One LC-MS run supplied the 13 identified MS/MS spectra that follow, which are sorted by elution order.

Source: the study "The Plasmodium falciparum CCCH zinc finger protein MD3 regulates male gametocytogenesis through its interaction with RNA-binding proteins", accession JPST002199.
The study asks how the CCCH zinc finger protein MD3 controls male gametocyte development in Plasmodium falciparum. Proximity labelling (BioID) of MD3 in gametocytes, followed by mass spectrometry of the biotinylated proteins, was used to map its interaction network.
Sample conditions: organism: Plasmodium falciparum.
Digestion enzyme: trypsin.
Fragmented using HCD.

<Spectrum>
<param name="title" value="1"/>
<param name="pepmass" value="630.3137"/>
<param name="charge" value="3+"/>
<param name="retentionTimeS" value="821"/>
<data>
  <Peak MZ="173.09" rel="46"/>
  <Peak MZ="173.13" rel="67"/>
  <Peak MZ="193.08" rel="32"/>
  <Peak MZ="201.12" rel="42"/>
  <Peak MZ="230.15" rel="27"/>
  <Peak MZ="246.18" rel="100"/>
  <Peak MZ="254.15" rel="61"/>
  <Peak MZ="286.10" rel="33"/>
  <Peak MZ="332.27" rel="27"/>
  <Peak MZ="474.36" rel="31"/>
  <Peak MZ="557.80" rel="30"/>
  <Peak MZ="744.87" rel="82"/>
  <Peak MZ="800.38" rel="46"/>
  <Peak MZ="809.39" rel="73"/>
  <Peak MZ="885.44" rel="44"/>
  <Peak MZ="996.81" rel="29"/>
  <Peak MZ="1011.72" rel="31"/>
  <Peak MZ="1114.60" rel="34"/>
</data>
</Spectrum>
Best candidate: ATVEDSTATKGQHTTDVK (90%)
Calculated mass: 1887.9174 Da; Intensity explained: 71%; Backbone bonds with an ion: 6 of 17; Neutral mass: 1887.919 Da; Order not shown by the fragments: A1-T2, D5-A8, T9-K10, G11-D16, V17-K18
Peak annotations:
173.09	b2
173.13	TV-CO internal
201.12	TV internal
246.18	y2
254.15	b3-H2O
557.80	y10++
744.87	y14++
800.38	y15-H2O++
809.39	y15++
885.44	y8

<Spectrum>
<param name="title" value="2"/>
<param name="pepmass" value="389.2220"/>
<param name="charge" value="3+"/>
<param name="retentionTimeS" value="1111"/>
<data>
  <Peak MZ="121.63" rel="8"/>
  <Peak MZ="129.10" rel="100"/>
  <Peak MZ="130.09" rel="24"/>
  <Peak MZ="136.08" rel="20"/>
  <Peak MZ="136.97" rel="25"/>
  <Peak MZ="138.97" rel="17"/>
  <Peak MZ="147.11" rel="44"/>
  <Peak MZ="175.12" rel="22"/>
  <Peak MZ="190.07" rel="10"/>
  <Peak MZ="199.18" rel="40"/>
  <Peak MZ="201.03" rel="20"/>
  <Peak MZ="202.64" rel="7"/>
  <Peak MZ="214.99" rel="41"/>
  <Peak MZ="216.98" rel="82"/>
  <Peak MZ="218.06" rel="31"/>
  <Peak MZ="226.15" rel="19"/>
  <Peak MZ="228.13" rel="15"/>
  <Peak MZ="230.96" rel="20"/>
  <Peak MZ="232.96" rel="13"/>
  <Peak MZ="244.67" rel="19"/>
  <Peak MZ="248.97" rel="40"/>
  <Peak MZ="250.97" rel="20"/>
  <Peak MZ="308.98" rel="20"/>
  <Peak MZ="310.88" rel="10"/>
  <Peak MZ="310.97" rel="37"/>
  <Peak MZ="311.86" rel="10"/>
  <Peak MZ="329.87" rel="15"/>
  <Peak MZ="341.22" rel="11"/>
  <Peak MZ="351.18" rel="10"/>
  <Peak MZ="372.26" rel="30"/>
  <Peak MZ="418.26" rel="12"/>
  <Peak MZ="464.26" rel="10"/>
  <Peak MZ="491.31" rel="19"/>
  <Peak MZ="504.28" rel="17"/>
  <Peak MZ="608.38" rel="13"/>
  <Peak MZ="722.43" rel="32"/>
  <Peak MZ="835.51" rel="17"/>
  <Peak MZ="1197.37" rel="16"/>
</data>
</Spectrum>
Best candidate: GC(+57.02)ILNVHPKK (99%)
Calculated mass: 1164.6437 Da; Intensity explained: 38%; Backbone bonds with an ion: 6 of 9; Neutral mass: 1164.644 Da; Order not shown by the fragments: G1-C2, V6-H7, P8-K9
Peak annotations:
129.10	y1-H2O
130.09	y1-NH3
147.11	y1
190.07	a2
218.06	b2
341.22	ILN internal
351.18	NVH internal
372.26	y3
418.26	y7++
491.31	y4-H2O
608.38	y5
722.43	y6
835.51	y7

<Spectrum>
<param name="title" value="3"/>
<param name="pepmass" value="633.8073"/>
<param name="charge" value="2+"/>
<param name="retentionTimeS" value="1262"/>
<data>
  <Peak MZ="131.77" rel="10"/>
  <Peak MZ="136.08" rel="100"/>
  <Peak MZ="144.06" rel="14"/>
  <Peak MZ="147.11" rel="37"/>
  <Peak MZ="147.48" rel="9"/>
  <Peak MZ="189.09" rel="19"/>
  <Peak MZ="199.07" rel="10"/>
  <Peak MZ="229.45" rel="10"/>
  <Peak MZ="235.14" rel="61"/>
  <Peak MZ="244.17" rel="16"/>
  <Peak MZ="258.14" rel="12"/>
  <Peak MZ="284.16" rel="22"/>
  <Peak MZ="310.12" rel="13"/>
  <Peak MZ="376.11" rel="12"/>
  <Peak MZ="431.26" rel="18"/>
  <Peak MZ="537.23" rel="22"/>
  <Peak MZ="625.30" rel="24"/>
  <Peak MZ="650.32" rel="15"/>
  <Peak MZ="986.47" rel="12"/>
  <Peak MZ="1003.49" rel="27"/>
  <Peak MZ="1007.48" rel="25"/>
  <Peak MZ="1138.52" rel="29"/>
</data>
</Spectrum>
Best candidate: KMDEIITC(+57.02)EK (99%)
Calculated mass: 1265.5996 Da; Intensity explained: 31%; Backbone bonds with an ion: 5 of 9; Neutral mass: 1265.600 Da; Order not shown by the fragments: D3-I5, T7-E9
Peak annotations:
147.11	y1
258.14	y2-H2O
537.23	y4
625.30	p-NH3++
650.32	y5
1007.48	y8
1138.52	y9

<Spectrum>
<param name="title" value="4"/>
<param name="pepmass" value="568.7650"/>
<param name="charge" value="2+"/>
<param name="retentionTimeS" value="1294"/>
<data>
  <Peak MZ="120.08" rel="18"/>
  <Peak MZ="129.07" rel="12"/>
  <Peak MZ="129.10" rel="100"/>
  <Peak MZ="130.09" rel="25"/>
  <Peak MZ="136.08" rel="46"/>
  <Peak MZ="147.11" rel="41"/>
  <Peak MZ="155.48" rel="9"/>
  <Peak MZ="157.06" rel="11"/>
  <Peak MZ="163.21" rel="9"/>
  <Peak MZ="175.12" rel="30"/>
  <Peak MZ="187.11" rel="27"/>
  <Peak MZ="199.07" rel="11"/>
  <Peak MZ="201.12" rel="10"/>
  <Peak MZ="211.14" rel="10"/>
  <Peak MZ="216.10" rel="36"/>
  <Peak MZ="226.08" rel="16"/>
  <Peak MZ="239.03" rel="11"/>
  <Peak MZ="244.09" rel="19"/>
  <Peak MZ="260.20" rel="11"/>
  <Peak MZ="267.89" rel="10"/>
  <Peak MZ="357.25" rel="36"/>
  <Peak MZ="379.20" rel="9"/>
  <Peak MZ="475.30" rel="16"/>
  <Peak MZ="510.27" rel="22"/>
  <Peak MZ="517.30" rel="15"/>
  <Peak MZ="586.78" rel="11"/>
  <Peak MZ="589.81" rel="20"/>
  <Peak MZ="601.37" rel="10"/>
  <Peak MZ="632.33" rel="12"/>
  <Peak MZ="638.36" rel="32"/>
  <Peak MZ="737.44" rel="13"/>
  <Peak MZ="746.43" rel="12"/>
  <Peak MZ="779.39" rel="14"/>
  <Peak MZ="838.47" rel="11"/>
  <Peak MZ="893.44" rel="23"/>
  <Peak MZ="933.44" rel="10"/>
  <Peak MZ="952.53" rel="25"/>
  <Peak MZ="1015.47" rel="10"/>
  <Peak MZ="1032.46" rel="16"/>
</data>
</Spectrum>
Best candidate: NENFDEQLK (99%)
Calculated mass: 1135.5146 Da; Intensity explained: 42%; Backbone bonds with an ion: 6 of 8; Neutral mass: 1135.515 Da; Order not shown by the fragments: N1-E2, E6-Q7
Peak annotations:
120.08	F immonium
129.10	y1-H2O
130.09	y1-NH3
147.11	y1
216.10	a2
226.08	b2-H2O
244.09	b2
260.20	y2
517.30	y4
632.33	y5
779.39	y6
893.44	y7

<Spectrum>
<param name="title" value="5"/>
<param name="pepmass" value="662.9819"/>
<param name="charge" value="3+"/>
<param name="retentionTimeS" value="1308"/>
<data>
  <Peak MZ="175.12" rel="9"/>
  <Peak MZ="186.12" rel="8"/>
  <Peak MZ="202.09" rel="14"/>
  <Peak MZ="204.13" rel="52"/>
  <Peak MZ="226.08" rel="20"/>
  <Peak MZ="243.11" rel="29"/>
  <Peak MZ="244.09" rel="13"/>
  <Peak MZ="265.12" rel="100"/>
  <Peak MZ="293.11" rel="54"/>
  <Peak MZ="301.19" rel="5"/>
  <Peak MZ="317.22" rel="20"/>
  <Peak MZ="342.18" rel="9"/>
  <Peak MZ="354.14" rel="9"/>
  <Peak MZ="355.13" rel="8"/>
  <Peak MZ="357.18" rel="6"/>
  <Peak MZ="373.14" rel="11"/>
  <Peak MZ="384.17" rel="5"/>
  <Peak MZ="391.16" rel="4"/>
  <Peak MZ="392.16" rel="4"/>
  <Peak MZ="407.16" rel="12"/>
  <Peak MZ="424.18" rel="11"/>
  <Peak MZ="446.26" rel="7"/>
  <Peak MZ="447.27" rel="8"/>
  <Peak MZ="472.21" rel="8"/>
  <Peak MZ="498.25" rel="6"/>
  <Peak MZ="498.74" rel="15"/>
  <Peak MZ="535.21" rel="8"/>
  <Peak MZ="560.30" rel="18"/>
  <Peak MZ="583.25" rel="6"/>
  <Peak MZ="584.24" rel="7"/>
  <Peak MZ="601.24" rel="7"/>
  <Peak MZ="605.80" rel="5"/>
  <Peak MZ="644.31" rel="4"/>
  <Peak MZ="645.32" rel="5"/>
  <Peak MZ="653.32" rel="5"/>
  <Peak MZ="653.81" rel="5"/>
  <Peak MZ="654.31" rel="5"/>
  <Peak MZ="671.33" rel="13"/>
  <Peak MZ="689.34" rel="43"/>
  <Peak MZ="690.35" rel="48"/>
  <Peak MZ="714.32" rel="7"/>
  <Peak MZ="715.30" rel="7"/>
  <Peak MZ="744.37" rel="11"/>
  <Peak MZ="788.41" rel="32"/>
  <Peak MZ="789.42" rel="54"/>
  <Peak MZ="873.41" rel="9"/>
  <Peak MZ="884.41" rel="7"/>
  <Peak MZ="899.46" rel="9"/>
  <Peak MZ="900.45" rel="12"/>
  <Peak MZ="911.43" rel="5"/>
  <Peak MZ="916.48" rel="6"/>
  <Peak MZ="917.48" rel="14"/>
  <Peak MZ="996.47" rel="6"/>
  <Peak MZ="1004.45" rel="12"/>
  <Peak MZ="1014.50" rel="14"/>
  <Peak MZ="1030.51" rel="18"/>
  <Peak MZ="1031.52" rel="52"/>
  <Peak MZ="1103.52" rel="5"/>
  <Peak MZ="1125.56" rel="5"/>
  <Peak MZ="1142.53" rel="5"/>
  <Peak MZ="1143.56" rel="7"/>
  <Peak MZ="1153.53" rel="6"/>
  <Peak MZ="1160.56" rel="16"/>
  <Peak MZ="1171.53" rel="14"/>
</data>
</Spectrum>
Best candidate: DKENNPSVVMENNNNIR (90%)
Calculated mass: 1985.9225 Da; Intensity explained: 7%; Backbone bonds with an ion: 6 of 16; Neutral mass: 1985.924 Da; Order not shown by the fragments: D1-P6, S7-V8, N12-I16
Peak annotations:
175.12	y1
384.17	b7-H2O++
583.25	b5-H2O
645.32	y11++
744.37	y6
873.41	y7
884.41	b8
1004.45	y8
1103.52	y9

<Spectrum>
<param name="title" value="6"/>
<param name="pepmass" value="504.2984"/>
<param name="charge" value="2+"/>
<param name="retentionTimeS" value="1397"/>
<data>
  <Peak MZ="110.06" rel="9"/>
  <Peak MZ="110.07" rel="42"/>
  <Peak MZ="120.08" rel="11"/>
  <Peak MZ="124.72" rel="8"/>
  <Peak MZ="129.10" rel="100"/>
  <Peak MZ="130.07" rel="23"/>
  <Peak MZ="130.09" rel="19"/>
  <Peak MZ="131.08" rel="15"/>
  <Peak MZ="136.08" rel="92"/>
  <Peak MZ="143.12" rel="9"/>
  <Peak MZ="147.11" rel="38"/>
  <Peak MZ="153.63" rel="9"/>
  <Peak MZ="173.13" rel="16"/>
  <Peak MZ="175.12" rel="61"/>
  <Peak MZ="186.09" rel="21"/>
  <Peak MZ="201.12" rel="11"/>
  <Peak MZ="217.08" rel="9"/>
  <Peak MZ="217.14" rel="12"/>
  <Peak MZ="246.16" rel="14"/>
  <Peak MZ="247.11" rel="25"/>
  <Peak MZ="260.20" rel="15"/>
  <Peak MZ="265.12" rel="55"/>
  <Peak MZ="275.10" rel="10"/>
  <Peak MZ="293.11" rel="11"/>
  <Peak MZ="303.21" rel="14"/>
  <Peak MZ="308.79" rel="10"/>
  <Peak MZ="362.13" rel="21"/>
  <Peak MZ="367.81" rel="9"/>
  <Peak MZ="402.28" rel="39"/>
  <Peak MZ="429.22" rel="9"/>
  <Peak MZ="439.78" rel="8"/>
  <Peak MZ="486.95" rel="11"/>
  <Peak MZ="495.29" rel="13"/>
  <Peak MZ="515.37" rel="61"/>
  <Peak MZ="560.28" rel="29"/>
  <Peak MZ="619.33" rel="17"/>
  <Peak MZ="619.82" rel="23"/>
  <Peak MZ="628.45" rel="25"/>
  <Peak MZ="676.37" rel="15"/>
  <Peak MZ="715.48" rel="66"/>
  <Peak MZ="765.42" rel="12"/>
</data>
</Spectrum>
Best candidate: EYSLIVKR (99%)
Calculated mass: 1006.5811 Da; Intensity explained: 49%; Backbone bonds with an ion: 6 of 7; Neutral mass: 1006.582 Da; Order not shown by the fragments: E1-Y2
Peak annotations:
136.08	Y immonium
173.13	SL-CO internal
175.12	y1
201.12	SL internal
265.12	a2
275.10	b2-H2O
293.11	b2
303.21	y2
362.13	b3-H2O
402.28	y3
495.29	p-H2O++
515.37	y4
628.45	y5
715.48	y6

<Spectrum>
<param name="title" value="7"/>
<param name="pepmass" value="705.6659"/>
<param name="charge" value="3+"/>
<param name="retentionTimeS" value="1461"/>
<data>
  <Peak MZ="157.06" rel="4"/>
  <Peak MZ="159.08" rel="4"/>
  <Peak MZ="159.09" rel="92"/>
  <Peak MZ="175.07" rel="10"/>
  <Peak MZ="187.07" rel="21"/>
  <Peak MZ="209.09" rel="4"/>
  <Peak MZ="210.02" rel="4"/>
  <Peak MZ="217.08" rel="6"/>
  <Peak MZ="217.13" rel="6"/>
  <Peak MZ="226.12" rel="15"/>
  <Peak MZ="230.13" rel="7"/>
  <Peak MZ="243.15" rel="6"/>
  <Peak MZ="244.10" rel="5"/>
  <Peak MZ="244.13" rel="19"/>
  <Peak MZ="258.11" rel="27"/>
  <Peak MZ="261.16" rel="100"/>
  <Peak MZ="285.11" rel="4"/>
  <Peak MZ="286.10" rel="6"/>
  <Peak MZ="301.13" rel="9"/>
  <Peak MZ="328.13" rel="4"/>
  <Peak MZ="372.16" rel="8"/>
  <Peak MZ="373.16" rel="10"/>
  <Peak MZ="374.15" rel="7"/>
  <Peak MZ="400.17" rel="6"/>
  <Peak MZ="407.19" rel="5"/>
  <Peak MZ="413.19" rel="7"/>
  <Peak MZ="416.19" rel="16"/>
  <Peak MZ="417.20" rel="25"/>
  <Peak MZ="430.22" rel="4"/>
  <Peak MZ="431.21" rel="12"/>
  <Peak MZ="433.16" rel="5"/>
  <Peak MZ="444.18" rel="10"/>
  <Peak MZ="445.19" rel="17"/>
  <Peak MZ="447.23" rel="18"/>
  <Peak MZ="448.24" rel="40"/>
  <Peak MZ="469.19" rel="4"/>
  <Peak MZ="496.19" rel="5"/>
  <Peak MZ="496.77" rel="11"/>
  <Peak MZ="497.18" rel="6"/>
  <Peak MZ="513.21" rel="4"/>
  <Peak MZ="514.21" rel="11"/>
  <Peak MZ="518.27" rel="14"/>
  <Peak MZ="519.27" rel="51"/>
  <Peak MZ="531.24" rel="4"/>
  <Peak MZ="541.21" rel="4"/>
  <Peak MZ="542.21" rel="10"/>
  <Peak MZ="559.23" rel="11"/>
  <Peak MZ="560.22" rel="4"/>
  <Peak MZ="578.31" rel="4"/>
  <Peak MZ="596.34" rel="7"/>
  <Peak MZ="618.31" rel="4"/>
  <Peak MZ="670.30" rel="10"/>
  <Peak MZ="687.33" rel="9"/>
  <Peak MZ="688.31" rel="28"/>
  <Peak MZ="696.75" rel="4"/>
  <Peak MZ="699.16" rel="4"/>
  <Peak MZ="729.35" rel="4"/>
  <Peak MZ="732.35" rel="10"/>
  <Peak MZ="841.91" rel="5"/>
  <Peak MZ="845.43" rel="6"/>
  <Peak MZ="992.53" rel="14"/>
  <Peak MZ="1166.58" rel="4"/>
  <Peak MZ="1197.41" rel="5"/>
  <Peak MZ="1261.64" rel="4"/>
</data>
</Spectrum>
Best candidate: SSEEVGEHTNSIINEDINK (90%)
Calculated mass: 2113.9764 Da; Intensity explained: 25%; Backbone bonds with an ion: 6 of 18; Neutral mass: 2113.976 Da; Order not shown by the fragments: V5-I12, E15-I17, N18-K19
Peak annotations:
157.06	b2-H2O
175.07	b2
243.15	y2-H2O
244.13	y2-NH3
261.16	y2
286.10	b3-H2O
433.16	b4
445.19	SEEV internal
514.21	b5-H2O
618.31	y5
732.35	y6
841.91	y15++
845.43	y7

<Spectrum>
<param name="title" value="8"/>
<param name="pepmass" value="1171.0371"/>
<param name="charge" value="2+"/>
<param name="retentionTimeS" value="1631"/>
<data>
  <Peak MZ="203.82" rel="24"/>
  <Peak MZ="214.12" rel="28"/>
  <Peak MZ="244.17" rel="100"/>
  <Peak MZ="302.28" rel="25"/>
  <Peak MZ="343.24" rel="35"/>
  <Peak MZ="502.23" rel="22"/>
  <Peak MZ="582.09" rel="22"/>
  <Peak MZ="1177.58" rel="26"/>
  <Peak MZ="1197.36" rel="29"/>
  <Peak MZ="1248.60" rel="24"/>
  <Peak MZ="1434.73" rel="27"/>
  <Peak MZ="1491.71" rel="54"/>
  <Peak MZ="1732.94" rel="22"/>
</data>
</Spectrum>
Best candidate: NVSNSSNFGGEASYDNNQIVPK (90%)
Calculated mass: 2340.0618 Da; Intensity explained: 66%; Backbone bonds with an ion: 7 of 21; Neutral mass: 2340.060 Da; Order not shown by the fragments: N1-V2, S3-S5, S6-F8, G9-E11, S13-I19, P21-K22
Peak annotations:
214.12	b2
244.17	y2
343.24	y3
502.23	b5
1177.58	y10
1248.60	y11
1491.71	y14

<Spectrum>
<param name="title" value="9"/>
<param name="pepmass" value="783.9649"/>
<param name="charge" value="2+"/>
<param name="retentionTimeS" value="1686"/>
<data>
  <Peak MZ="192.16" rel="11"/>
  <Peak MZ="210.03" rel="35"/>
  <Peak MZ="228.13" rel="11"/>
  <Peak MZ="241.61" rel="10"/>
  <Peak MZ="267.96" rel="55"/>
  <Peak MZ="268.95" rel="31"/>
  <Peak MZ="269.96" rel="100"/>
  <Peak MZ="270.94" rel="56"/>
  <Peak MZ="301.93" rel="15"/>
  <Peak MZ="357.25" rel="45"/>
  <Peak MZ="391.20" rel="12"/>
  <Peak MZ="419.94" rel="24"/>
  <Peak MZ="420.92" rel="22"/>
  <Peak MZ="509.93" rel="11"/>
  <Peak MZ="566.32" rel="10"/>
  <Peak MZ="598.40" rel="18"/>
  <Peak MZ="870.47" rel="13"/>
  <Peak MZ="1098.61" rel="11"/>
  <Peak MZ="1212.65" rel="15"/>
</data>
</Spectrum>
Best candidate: KIINNEGTVLQPLK (90%)
Calculated mass: 1565.9141 Da; Intensity explained: 22%; Backbone bonds with an ion: 5 of 13; Neutral mass: 1565.915 Da; Order not shown by the fragments: K1-I3, N5-T8, L10-Q11, P12-K14
Peak annotations:
357.25	y3
566.32	b5-NH3
598.40	y5
870.47	b8
1098.61	y10
1212.65	y11

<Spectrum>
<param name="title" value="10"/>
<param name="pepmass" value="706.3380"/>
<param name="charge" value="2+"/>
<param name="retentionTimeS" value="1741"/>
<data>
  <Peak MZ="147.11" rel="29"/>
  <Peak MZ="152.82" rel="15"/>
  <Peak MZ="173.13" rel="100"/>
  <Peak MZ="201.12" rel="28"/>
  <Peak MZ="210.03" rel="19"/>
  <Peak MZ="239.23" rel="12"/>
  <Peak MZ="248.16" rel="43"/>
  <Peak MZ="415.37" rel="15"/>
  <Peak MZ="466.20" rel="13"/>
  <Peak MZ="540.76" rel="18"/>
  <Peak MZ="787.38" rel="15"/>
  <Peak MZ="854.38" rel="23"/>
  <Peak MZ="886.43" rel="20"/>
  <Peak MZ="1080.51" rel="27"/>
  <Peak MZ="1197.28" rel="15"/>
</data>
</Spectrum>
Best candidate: SIMGHVNDYFTK (99%)
Calculated mass: 1410.6602 Da; Intensity explained: 77%; Backbone bonds with an ion: 6 of 11; Neutral mass: 1410.661 Da; Order not shown by the fragments: S1-I2, G4-H5, V6-D8, Y9-F10
Peak annotations:
147.11	y1
173.13	a2
201.12	b2
248.16	y2
466.20	HVND internal
540.76	y9++
854.38	b8
886.43	y7
1080.51	y9

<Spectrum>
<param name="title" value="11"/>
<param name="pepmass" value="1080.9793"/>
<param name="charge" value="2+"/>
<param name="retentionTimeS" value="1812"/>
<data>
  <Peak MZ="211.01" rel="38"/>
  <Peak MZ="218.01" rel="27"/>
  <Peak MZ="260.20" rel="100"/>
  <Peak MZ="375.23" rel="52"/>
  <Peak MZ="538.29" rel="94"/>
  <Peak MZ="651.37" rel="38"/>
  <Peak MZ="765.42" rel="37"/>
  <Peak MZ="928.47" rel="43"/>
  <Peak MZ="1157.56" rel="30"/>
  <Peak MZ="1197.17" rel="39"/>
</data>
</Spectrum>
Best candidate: LTDDNNSMNNNYNIYDIK (90%)
Calculated mass: 2159.9430 Da; Intensity explained: 73%; Backbone bonds with an ion: 6 of 17; Neutral mass: 2159.944 Da; Order not shown by the fragments: L1-N11, I17-K18
Peak annotations:
260.20	y2
375.23	y3
538.29	y4
651.37	y5
765.42	y6
928.47	y7

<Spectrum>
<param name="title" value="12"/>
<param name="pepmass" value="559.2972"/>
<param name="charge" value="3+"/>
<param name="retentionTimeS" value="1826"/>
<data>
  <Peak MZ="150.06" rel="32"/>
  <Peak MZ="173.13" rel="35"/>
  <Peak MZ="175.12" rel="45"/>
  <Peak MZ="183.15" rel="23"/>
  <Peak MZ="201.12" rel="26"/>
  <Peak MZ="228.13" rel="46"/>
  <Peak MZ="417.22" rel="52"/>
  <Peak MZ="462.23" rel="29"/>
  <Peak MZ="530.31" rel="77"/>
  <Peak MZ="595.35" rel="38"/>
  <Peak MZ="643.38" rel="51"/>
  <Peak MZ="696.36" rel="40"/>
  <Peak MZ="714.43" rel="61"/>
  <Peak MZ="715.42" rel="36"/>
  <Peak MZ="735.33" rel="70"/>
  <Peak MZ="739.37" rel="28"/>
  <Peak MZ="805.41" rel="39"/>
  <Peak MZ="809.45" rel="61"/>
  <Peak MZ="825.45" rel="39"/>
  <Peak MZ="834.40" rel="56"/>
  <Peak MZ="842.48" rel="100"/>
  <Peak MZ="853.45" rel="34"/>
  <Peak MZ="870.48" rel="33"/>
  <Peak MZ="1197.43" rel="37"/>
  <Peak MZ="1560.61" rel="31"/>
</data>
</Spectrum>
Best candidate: KGEEQYVQALINQR (99%)
Calculated mass: 1674.8689 Da; Intensity explained: 53%; Backbone bonds with an ion: 7 of 13; Neutral mass: 1674.870 Da; Order not shown by the fragments: K1-Y6, N12-Q13
Peak annotations:
175.12	y1
228.13	VQ internal
417.22	y3
530.31	y4
643.38	y5
714.43	y6
735.33	b6
825.45	y7-NH3
834.40	b7
842.48	y7

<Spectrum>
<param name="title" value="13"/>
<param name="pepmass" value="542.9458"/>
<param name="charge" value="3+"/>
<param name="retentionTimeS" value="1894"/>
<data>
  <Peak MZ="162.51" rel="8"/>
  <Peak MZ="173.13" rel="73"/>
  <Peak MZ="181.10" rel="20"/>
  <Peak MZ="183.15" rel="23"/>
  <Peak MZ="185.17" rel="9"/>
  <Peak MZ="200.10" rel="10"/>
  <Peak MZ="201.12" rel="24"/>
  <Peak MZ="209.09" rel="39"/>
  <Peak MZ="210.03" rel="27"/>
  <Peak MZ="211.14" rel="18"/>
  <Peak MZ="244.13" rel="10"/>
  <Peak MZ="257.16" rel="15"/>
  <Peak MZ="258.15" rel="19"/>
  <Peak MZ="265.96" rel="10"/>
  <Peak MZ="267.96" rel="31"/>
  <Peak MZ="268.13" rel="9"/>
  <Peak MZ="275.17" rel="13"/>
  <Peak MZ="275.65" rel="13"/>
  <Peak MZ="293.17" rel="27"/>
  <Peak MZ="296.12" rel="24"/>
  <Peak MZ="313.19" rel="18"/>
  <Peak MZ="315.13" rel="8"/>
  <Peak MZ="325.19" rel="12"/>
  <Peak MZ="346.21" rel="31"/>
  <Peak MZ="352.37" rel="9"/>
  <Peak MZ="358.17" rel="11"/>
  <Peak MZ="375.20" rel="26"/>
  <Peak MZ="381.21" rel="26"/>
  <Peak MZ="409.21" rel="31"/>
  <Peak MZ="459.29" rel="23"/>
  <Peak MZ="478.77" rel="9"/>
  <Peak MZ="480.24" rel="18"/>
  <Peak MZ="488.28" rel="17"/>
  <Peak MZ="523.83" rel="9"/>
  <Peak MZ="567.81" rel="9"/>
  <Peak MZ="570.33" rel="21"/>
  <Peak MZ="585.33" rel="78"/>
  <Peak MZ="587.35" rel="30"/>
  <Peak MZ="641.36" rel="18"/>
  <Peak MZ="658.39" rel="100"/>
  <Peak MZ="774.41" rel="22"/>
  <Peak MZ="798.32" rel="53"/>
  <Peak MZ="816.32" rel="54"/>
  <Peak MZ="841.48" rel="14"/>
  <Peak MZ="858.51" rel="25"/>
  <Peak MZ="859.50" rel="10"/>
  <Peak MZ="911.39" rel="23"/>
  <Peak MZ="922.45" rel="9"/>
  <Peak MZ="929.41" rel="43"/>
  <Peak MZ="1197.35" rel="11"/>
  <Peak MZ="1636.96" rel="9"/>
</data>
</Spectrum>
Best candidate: EWNRDDLLPLNNK (90%)
Calculated mass: 1625.8162 Da; Intensity explained: 30%; Backbone bonds with an ion: 5 of 12; Neutral mass: 1625.816 Da; Order not shown by the fragments: E1-D6, N11-K13
Peak annotations:
244.13	y2-NH3
293.17	y5++
325.19	PLN internal
358.17	y3-NH3
375.20	y3
488.28	y4
585.33	y5
798.32	b6-H2O
816.32	b6
911.39	b7-H2O
929.41	b7